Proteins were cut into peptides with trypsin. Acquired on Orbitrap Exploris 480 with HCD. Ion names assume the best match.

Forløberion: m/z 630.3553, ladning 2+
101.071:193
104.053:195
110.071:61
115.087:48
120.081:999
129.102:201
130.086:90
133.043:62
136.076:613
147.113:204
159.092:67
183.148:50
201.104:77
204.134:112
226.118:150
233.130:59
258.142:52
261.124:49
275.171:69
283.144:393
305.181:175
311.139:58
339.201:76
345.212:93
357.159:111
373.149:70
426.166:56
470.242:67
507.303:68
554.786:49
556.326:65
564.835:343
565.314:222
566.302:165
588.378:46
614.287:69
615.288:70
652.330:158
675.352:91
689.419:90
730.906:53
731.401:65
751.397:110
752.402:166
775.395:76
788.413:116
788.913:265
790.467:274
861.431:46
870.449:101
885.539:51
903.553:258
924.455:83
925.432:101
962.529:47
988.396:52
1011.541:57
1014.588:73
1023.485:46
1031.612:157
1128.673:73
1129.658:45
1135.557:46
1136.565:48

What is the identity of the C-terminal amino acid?
K (lysine).

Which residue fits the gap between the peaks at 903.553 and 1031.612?
Here the gap is 128.059, a match for glutamine (Q) with its residue mass of 128.059.

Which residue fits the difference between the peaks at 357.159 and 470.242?
The separation is 113.083, consistent with leucine or isoleucine (L/I) at residue mass 113.084.

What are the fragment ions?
[(101.07, "immonium Q"), (104.05, "immonium M"), (129.10, "y1-H2O"), (130.09, "y1-NH3"), (147.11, "y1"), (201.10, "a2"), (258.14, "y2-NH3"), (275.17, "y2"), (339.20, "PQL internal"), (345.21, "y6++"), (357.16, "b3"), (470.24, "b4"), (507.30, "y9-H2O++"), (556.33, "y10-NH3++"), (564.84, "y10++"), (588.38, "y5"), (689.42, "y6"), (790.47, "y7"), (885.54, "y8-H2O"), (903.55, "y8"), (1014.59, "y9-NH3"), (1031.61, "y9"), (1128.67, "y10")]

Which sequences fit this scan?
MPQLTTSLLQK (99%)
Probably co-isolated: FYDLNRDPIVSPYTGK (3+), giving y2 204.13, y3 305.18, b2 311.14, b3 426.17, y6 652.33, y7 751.40